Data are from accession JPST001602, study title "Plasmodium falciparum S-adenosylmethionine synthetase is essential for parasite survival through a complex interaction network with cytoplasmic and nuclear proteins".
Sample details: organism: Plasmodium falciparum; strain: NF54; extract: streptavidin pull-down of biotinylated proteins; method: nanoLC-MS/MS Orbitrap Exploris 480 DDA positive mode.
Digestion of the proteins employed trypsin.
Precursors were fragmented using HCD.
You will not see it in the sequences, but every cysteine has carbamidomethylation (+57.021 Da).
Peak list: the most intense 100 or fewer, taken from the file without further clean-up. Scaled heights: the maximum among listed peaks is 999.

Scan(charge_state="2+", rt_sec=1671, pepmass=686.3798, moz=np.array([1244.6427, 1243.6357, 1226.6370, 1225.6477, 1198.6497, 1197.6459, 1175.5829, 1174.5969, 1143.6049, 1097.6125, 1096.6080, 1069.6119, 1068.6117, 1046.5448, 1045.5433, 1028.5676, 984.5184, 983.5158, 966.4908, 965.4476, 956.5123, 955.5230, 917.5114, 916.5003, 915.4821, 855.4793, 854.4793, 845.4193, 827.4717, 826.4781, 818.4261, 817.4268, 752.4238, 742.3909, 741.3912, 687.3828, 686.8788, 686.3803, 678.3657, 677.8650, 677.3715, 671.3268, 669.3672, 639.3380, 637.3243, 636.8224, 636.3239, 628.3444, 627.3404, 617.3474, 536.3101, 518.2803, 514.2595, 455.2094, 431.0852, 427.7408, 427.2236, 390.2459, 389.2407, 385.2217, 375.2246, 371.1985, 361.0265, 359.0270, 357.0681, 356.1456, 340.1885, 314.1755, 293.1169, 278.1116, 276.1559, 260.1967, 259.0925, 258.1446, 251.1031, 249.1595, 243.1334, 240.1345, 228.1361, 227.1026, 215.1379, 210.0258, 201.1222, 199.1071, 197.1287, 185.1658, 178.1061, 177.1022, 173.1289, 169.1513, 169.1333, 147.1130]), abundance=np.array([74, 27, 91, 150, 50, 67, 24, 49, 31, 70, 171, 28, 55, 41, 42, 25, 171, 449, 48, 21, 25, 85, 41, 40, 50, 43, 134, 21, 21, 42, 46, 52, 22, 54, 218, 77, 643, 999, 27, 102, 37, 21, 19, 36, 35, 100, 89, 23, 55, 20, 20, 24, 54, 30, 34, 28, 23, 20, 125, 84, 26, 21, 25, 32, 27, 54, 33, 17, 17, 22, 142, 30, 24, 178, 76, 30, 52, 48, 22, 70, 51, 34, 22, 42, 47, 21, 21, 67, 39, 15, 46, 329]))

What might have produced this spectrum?
RIDELNLELEK (99%)

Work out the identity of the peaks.
147.11 y1, 215.14 int. EL-28, 228.14 int. LN, 243.13 int. EL, 258.14 y2-18, 276.16 y2, 314.18 b5(2+), 371.20 b6(2+), 385.22 b3, 389.24 y3, 390.25 y3 13C, 427.74 b7(2+), 514.26 b4, 518.28 y4, 627.34 b5, 628.34 b5 13C, 677.37 prec-18(2+), 677.87 prec-17(2+), 678.37 prec-17(2+) 13C, 686.38 prec(2+), 686.88 prec(2+) 13C, 687.38 prec(2+) 13C2, 741.39 b6, 742.39 b6 13C, 826.48 a7, 854.48 b7, 855.48 b7 13C, 955.52 a8, 966.49 b8-17, 983.52 b8, 984.52 b8 13C, 1068.61 a9, 1069.61 a9 13C, 1096.61 b9, 1097.61 b9 13C, 1197.65 y10-18, 1198.65 y10-18 13C, 1225.65 b10

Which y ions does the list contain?
y1, y2, y3 and y4.